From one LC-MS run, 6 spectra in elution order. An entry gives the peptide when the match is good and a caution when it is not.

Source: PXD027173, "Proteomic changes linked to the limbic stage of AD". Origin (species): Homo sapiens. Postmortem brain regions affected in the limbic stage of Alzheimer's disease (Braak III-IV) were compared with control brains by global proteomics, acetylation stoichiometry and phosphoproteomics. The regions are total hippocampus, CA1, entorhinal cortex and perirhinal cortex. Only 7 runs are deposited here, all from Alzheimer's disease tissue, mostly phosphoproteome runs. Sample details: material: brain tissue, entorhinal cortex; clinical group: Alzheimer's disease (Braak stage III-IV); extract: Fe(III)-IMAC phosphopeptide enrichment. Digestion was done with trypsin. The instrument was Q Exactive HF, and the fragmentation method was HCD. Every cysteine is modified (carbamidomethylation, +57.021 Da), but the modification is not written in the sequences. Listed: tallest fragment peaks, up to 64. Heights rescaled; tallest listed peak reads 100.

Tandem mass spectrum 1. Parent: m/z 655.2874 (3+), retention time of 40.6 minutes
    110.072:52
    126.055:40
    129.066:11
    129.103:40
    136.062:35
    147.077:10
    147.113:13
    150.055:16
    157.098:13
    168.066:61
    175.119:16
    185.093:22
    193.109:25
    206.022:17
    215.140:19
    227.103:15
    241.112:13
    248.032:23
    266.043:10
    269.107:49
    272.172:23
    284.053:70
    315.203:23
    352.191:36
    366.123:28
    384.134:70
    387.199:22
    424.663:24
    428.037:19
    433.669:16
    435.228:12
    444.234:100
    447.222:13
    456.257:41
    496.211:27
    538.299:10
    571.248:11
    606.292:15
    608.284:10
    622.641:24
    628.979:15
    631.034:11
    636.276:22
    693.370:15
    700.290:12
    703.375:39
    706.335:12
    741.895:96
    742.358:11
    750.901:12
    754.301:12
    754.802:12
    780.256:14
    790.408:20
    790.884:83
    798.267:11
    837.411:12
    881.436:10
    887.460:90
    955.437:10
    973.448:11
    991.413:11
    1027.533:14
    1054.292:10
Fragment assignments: 147.11 y1 | 703.38 y6 | 352.19 y6++ | 790.41 y7 | 887.46 y8 | 444.23 y8++ | 129.10 y1-H2O | 435.23 y8-H2O++ | 433.67 b8-H3PO4++
Best candidate: TS[Phospho]SKESS[Phospho]PIPSPTSDRK (0.20) / T[Phospho]SSKESS[Phospho]PIPSPTSDRK (0.15) / TSSKES[Phospho]S[Phospho]PIPSPTSDRK (0.15) / TSS[Phospho]KESS[Phospho]PIPSPTSDRK (0.10)
Measured neutral mass: 1962.840 Da

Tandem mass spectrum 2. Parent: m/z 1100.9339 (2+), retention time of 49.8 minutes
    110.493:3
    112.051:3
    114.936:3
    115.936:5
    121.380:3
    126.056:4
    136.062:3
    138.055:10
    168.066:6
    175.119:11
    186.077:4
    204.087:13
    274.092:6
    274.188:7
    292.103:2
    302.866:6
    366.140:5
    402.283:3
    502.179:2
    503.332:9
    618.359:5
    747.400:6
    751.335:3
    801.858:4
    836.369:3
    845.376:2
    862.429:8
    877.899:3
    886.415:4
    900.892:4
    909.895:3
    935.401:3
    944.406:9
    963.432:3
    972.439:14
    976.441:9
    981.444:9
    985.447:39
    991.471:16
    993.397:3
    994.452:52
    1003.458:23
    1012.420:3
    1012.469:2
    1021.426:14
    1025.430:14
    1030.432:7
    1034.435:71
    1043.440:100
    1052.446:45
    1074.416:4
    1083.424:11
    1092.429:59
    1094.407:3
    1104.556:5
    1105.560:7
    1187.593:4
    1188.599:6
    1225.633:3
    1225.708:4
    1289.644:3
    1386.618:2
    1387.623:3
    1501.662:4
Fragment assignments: 175.12 y1 | 274.19 y2 | 402.28 y3 | 503.33 y4 | 618.36 y5 | 747.40 y6 | 862.43 y7 | 991.47 y8 | 1104.56 y9 | 1386.62 y11 | 1187.59 y10-H3PO4 | 836.37 y14-NH3++ | 944.41 y16-NH3++ | 502.18 b5-H3PO4 | 1092.43 p-NH3++ | 1387.62 y11 13C
Best candidate: ES[Phospho]SESTNTT[Phospho]IEDEDTKVR (0.35) / ESS[Phospho]ESTNTT[Phospho]IEDEDTKVR (0.25) / ESSES[Phospho]TNTT[Phospho]IEDEDTKVR (0.15) / ES[Phospho]SESTNT[Phospho]TIEDEDTKVR (0.05)
Measured neutral mass: 2199.853 Da

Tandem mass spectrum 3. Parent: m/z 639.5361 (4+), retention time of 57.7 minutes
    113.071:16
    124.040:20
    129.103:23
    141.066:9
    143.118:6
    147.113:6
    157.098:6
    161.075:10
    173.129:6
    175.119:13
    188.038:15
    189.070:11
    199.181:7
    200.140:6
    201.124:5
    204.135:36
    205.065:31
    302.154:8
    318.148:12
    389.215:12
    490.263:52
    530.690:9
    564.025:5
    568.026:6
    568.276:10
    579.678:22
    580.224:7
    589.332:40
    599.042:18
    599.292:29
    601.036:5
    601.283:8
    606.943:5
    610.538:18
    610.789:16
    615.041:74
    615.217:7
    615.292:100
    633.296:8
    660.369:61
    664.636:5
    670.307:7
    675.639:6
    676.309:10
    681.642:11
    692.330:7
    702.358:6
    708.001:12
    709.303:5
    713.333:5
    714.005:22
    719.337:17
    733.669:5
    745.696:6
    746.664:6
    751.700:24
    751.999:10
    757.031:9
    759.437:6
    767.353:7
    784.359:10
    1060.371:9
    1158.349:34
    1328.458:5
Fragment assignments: 147.11 y1 | 204.14 y2 | 692.33 y6 | 746.66 y19+++ | 784.36 y20+++ | 205.07 b2 | 318.15 b3 | 713.33 b13++ | 129.10 y1-H2O | 141.07 b2-CH4SO | 615.04 p-H3PO4++++ | 615.29 p-H3PO4++++ 13C
Best candidate: GM[Oxidation]IIEHEGDRPSSKT[Phospho]EIEMDGK (0.35) / GM[Oxidation]IIEHEGDRPSS[Phospho]KTEIEMDGK (0.30) / GM[Oxidation]IIEHEGDRPS[Phospho]SKTEIEMDGK (0.25)
Measured neutral mass: 2554.115 Da

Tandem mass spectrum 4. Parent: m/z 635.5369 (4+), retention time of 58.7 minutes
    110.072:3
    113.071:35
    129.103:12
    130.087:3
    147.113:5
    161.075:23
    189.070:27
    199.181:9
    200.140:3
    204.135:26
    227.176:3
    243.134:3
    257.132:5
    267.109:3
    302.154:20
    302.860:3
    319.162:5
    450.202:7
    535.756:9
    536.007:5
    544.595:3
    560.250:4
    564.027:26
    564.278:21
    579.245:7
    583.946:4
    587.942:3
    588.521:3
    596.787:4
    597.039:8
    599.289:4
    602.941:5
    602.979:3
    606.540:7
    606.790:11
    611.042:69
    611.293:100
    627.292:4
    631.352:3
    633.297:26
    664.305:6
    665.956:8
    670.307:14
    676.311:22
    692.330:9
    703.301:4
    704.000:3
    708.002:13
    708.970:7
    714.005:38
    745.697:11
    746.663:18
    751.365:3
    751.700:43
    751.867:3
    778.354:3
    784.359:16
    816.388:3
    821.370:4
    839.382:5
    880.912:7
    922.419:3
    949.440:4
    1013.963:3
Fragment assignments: 147.11 y1 | 204.14 y2 | 319.16 y3 | 450.20 y4 | 579.25 y5 | 692.33 y6 | 821.37 y7 | 922.42 y8 | 665.96 y17+++ | 708.97 y18+++ | 746.66 y19+++ | 560.25 y19++++ | 784.36 y20+++ | 588.52 y20++++ | 189.07 b2 | 302.15 b3 | 129.10 y1-H2O | 130.09 y1-NH3 | 816.39 y15-H3PO4++ | 880.91 y16-H3PO4++ | 949.44 y17-H3PO4++ | 1013.96 y18-H3PO4++ | 161.08 a2 | 611.04 p-H3PO4++++ | 110.07 imm. H | 611.29 p-H3PO4++++ 13C
Best candidate: GMIIEHEGDRPSS[Phospho]KTEIEMDGK (0.50) / GMIIEHEGDRPS[Phospho]SKTEIEMDGK (0.45)
Measured neutral mass: 2538.118 Da

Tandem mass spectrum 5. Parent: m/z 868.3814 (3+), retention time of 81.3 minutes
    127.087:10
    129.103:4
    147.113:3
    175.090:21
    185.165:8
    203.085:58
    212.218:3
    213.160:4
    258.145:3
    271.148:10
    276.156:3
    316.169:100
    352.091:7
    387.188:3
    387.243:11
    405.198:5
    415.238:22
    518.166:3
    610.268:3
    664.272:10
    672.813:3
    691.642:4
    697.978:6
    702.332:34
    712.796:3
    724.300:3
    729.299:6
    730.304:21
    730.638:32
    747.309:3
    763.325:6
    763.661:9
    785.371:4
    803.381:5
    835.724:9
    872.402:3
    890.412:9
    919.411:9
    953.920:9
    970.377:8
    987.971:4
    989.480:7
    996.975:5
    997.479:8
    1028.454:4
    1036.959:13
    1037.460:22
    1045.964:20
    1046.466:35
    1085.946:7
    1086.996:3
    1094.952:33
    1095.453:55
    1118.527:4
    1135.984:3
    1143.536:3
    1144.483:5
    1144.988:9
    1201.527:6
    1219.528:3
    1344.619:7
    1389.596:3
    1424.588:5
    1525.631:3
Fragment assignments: 147.11 y1 | 276.16 y2 | 405.20 y3 | 702.33 y6 | 803.38 y7 | 890.41 y8 | 989.48 y9 | 1118.53 y10 | 1344.62 y12 | 672.81 y12++ | 1525.63 y13 | 763.33 y13++ | 919.41 y16++ | 1094.95 y19++ | 1144.48 y20++ | 203.09 b2 | 316.17 b3 | 415.24 b4 | 129.10 y1-H2O | 258.15 y2-H2O | 387.19 y3-H2O | 785.37 y7-H2O | 872.40 y8-H2O | 953.92 y17-H3PO4++ | 1045.96 y19-H3PO4++ | 1085.95 y19-H2O++ | 175.09 a2 | 387.24 a4 | 835.72 p-H3PO4+++ | 185.17 internal IV-CO | 213.16 internal IV | 352.09 internal PSS[Phospho] | 664.27 internal PSS[Phospho]PSK | 1046.47 y19-H3PO4++ 13C | 1095.45 y19++ 13C | 1144.99 y20++ 13C
Best candidate: AMIVPSS[Phospho]PSKT[Phospho]PEEVSTPAEEEK (0.95)
Mods: phosphorylation on S7 and phosphorylation on T11 | Mass error: +2.4 ppm | Measured neutral mass: 2602.122 Da

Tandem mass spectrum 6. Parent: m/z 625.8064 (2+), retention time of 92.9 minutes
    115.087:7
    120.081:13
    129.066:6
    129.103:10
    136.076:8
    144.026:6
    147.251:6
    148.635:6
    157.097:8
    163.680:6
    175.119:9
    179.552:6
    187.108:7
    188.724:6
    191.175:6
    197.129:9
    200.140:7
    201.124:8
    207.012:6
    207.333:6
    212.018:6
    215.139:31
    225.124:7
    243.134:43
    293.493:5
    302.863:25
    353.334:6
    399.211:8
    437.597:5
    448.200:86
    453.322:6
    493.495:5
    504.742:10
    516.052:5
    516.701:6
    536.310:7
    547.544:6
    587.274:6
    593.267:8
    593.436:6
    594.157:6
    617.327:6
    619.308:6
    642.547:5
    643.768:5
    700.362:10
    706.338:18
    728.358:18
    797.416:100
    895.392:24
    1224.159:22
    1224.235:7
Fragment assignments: 175.12 y1 | 617.33 y5 | 895.39 y7 | 448.20 y7++ | 504.74 y8++ | 243.13 b2 | 700.36 y6-H3PO4 | 797.42 y7-H3PO4 | 399.21 y7-H3PO4++ | 225.12 b2-H2O | 536.31 b5-H3PO4 | 215.14 a2
Best candidate: ELIPT[Phospho]EEALR (0.90)
Mods: phosphorylation on T5 | Mass error: +2.2 ppm | Measured neutral mass: 1249.598 Da